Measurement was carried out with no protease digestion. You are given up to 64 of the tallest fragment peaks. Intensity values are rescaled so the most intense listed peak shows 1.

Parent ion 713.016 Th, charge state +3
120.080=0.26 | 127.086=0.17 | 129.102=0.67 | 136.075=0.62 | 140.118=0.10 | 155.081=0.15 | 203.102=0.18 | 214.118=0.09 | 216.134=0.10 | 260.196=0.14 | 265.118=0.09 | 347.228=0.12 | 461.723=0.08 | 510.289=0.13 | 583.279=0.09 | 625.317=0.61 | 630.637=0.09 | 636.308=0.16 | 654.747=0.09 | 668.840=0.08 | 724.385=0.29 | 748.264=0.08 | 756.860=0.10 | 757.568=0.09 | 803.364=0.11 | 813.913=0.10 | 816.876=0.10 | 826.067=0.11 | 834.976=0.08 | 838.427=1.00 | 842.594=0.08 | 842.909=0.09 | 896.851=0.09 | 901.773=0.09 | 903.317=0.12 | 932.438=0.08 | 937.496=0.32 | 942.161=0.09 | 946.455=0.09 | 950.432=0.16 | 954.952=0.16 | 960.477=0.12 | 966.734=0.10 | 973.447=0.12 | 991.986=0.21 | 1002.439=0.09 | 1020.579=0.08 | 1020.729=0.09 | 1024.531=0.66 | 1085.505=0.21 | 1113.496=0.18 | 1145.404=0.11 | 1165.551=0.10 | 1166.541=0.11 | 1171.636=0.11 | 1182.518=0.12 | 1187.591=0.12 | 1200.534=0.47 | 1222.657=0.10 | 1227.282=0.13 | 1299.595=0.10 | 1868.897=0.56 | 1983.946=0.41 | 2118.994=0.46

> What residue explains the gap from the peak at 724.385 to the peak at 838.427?
They sit 114.042 apart, and that matches asparagine (N) (residue mass 114.043).

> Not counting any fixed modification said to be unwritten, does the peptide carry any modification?
No, nothing to report.

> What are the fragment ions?
Imm-F at 120.080 | a2 at 127.086 | Imm-Y at 136.075 | b2 at 155.081 | VN internal at 214.118 | SK internal at 216.134 | y2 at 260.196 | y3 at 347.228 | y4 at 510.289 | y5 at 625.317 | y6 at 724.385 | b13++ at 756.860 | b7 at 803.364 | y7 at 838.427 | y8 at 937.496 | b8 at 950.432 | y9 at 1024.531 | a9 at 1085.505 | b9 at 1113.496 | b10-H2O at 1182.518 | y10 at 1187.591 | b10 at 1200.534 | b11 at 1299.595 | y15 at 1868.897

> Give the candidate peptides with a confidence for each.
  GPNDQYKFYSVNVDYSKL (99%)

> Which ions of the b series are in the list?
b2, b7, b8, b9, b10, b11 and b13.

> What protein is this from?
Cytochrome c oxidase subunit NDUFA4 (NDUFA4, Q01321), residues 58 to 75.

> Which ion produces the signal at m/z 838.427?
Peak at m/z 838.427, assigned y7: the last 7 residues (NVDYSKL), charge 1+.

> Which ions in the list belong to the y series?
y2, y3, y4, y5, y6, y7, y8, y9, y10 and y15.